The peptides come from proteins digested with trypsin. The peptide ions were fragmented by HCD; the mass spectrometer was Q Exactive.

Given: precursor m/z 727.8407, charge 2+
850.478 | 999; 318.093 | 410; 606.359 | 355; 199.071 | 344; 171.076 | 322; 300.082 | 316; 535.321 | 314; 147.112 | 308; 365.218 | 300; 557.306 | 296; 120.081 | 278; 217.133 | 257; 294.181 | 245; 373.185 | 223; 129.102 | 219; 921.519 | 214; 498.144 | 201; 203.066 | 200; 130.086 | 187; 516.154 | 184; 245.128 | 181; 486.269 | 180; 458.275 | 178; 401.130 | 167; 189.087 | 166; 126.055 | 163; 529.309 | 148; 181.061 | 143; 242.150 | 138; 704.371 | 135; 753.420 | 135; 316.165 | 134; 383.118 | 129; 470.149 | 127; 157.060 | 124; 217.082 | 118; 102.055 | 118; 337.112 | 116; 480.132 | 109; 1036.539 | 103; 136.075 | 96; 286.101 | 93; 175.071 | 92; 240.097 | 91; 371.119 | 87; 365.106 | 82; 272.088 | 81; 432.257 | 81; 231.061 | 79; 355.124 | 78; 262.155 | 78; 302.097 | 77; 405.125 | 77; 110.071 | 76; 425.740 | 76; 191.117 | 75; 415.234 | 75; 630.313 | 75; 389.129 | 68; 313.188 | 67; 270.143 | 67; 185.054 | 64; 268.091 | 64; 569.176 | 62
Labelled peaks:
a1	102.055
Imm-F	120.081
y1-H2O	129.102
y1-NH3	130.086
y1	147.112
int SS-H2O	157.060
int SS	175.071
int SD-H2O	185.054
a2	189.087
b2-H2O	199.071
int SD	203.066
b2	217.082
int PF-CO	217.133
int DD	231.061
int AGL	242.150
int PF	245.128
b3-H2O	286.101
y2	294.181
int SDD-H2O	300.082
int DDA	302.097
int AGLA	313.188
int APF	316.165
int SDD	318.093
y3	365.218
int PFAG	373.185
int SDDA	389.129
b4-H2O	401.130
int SSDD	405.125
y8²⁺	425.740
int PFAGL	486.269
b5-H2O	516.154
y5	535.321
int PFAGLA	557.306
y6	606.359
y7	753.420
y8	850.478
y9	921.519
y10	1036.539
Top candidate: ESSDDAPFAGLAFK
Probability correct: 0.99
Runners-up: none
Modified residues: none; Chemical formula: C65H95N15O23; Error: -3.9 ppm; Bond coverage: 10 of 13; Order not shown by the fragments: E1-S2, S3-D4, G10-L11